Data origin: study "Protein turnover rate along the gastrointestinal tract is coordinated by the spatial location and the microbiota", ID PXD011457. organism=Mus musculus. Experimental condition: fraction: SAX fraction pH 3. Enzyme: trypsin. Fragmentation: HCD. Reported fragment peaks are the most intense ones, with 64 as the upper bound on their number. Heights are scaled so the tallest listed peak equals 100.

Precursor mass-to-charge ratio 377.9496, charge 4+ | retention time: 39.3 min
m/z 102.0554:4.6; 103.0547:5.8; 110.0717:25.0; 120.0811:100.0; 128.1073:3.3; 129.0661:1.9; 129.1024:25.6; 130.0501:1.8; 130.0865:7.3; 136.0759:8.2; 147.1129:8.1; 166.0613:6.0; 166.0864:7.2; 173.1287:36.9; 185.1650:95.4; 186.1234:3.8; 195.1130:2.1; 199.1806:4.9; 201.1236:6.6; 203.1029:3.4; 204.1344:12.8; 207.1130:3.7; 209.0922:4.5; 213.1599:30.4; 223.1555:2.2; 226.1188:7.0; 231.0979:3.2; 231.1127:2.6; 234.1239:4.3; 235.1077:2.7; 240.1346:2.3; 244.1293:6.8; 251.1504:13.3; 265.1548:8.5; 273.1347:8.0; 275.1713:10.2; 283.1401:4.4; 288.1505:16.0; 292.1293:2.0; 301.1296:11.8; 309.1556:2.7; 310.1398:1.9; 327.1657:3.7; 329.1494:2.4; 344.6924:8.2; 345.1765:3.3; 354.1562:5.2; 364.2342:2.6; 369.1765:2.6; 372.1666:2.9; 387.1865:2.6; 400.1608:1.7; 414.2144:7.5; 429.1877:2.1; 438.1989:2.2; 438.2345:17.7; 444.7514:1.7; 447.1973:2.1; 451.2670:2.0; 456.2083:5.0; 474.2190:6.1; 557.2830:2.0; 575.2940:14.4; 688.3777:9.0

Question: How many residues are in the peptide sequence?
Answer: Its length is 13 residues.

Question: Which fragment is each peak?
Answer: 147.1129 y1 +K, 204.1344 y2 +G, 275.1713 y3 +A, 438.2345 y4 +Y, 575.2940 y5 +H, 288.1505 y5++, 688.3777 y6 +I, 344.6924 y6++, 444.7514 y8++ +SI, 244.1293 b2 +DK, 345.1765 b3 +T, 474.2190 b4 +E, 129.1024 y1-H2O, 130.0865 y1-NH3, 186.1234 y2-H2O, 226.1188 b2-H2O, 327.1657 b3-H2O, 456.2083 b4-H2O, 129.0661 internal-AG, 173.1287 internal-SI-CO, 201.1236 internal-SI, 203.1029 internal-TE-CO, 207.1130 internal-FS-CO, 223.1555 internal-IH-CO, 231.0979 internal-TE, 235.1077 internal-FS, 251.1504 internal-IH, 273.1347 internal-HY-CO, 292.1293 internal-YAG, 301.1296 internal-HY, 364.2342 internal-IIH, 372.1666 internal-HYA, 414.2144 internal-IHY, 429.1877 internal-HYAG, 451.2670 internal-SIIH, 102.0554 imm. E, 110.0717 imm. H, 120.0811 imm. F, 136.0759 imm. Y

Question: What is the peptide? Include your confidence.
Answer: DKTEFSIIHYAGK
Confidence in the match: almost certain